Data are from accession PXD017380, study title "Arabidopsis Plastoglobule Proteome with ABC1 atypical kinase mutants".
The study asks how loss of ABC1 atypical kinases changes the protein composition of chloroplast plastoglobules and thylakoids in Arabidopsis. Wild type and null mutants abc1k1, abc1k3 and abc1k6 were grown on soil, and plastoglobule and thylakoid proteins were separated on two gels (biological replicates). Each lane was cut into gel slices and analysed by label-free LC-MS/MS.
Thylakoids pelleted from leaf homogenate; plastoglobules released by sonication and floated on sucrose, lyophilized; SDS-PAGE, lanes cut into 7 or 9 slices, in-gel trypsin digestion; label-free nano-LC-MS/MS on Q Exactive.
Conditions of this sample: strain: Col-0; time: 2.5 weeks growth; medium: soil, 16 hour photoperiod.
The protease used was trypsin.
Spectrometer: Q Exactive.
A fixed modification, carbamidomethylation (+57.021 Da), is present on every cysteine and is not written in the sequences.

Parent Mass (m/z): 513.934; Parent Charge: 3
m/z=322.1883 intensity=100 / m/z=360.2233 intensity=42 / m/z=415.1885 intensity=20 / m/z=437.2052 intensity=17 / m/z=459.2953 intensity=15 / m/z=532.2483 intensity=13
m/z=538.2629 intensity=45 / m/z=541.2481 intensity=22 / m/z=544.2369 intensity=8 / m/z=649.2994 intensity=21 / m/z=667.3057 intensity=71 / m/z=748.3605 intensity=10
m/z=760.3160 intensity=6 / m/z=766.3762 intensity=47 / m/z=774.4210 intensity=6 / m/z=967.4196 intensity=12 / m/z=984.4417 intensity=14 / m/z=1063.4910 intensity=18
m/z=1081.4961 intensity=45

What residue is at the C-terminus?
Arginine [R].

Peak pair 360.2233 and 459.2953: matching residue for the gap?
gap=99.0720; residue=valine (V); residue mass=99.0684

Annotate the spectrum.
y2: 322.1883
y4: 538.2629
y5: 667.3057
y6: 766.3762
y7: 984.4417
y8: 1081.4961
y8++: 541.2481
b3: 360.2233
b4: 459.2953
b6: 774.4210
y5-H2O: 649.2994
y6-H2O: 748.3605
y7-NH3: 967.4196
y8-H2O: 1063.4910
y8-H2O++: 532.2483
int PW(+31.99)VE: 544.2369
int PW(+31.99)VETD: 760.3160

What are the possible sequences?
1. VLFVPW(+31.99)VETDFR (very likely)

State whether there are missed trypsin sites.
The peptide contains none.

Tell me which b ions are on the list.
b3, b4 and b6.